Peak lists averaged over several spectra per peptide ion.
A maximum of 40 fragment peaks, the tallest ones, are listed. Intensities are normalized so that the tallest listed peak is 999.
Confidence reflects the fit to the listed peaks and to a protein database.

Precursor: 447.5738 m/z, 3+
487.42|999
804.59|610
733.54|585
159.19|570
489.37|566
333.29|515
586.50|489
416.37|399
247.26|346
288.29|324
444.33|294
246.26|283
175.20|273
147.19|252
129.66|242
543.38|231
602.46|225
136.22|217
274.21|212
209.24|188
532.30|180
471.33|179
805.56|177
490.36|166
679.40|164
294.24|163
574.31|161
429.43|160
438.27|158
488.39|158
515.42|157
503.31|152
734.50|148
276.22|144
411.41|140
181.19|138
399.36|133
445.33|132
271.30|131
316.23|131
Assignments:
m/z 175.20: y(1) +R
m/z 288.29: y(2) +I
m/z 416.37: y(3) +Q
m/z 487.42: y(4) +A
m/z 586.50: y(5) +V
m/z 733.54: y(6) +F
m/z 804.59: y(7) +A
m/z 471.33: y(8)++ +H
m/z 271.30: y(2)-NH3
m/z 399.36: y(3)-NH3
m/z 488.39: y(4) 13C
m/z 734.50: y(6) 13C
m/z 805.56: y(7) 13C
Candidate: NEGVHAFVAQIR
Confidence: 99%
Mods: none; Formula: C59H93N19O17; Theoretical neutral mass: 1339.6997 Da; Bond coverage: 8 of 11

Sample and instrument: The sample was prepared from Zea mays. Note that fragmentation was by HCD. The fragment scans are low resolution (about ±0.5 m/z).